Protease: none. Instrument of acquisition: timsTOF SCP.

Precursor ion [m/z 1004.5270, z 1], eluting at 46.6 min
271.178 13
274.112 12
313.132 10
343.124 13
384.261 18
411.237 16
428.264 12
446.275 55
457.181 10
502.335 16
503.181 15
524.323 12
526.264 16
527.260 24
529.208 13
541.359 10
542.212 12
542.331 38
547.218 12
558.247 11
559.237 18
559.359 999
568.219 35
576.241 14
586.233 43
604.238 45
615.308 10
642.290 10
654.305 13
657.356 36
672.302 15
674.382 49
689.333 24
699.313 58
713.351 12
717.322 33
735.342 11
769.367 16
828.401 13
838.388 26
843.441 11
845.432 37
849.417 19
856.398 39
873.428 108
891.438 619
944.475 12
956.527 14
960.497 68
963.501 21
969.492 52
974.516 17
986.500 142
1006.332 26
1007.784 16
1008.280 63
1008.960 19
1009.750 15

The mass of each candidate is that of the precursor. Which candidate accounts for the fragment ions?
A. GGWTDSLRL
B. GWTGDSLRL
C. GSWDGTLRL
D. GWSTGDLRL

C, peptide GSWDGTLRL.

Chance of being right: 99%
Fragment annotation: 428.26: internal GTLR; 502.34: y(4); 503.18: b(5); 542.33: y(5)-NH3; 559.36: y(5); 576.24: a(6); 586.23: b(6)-H2O; 604.24: b(6); 657.36: y(6)-NH3; 674.38: y(6); 689.33: a(7); 699.31: b(7)-H2O; 717.32: b(7); 843.44: y(7)-NH3; 845.43: a(8); 856.40: b(8)-NH3; 873.43: b(8); 986.50: prec-H2O